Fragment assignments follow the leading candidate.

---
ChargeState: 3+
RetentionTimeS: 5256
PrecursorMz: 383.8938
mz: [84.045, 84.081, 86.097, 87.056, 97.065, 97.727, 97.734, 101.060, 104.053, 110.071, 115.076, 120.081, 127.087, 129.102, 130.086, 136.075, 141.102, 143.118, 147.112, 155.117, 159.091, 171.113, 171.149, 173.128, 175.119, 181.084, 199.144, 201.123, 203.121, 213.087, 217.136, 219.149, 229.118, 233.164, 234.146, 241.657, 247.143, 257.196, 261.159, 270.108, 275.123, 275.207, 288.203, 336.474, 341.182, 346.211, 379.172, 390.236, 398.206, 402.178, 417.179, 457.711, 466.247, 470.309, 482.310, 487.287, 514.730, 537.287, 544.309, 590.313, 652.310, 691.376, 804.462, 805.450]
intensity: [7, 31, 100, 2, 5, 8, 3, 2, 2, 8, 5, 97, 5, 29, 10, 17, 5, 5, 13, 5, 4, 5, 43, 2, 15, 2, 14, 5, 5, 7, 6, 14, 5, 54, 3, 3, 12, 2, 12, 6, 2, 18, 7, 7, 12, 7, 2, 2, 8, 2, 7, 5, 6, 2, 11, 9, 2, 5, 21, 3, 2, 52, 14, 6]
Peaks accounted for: imm. K-NH3 at 84.081; imm. L/I at 86.097; imm. F at 120.081; y1-H2O at 129.102; y1-NH3 at 130.086; y1 at 147.112; a2 at 171.149; b2 at 199.144; int PD at 213.087; int VF-CO at 219.149; int FI-CO at 233.164; int VF at 247.143; y2-H2O at 257.196; int FI at 261.159; int GPD at 270.108; y2 at 275.207; int PDK at 341.182; b3 at 346.211; y3 at 390.236; int GPDK at 398.206; int FGPD at 417.179; y4 at 487.287; y5 at 544.309; y6 at 691.376; y7 at 804.462
Peptide matches:
  VVFIFGPDKK: secure
Theoretical neutral mass: 1148.6594 Da
Precursor mass error: +0.2 ppm
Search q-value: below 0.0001
Protein match: Peroxiredoxin-6 (Prdx6, O08709)
Protein positions: 133-142
Precursor neutral mass: 1148.660 Da
Stretches of unproven order: none

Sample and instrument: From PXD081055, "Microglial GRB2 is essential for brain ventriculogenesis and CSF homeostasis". The sample derives from Mus musculus. Conditions of this sample: material: whole brain; genotype: wild type (Grb2 fl/fl control). Proteolysis: trypsin. Instrument: Q Exactive Plus (fragmentation by HCD).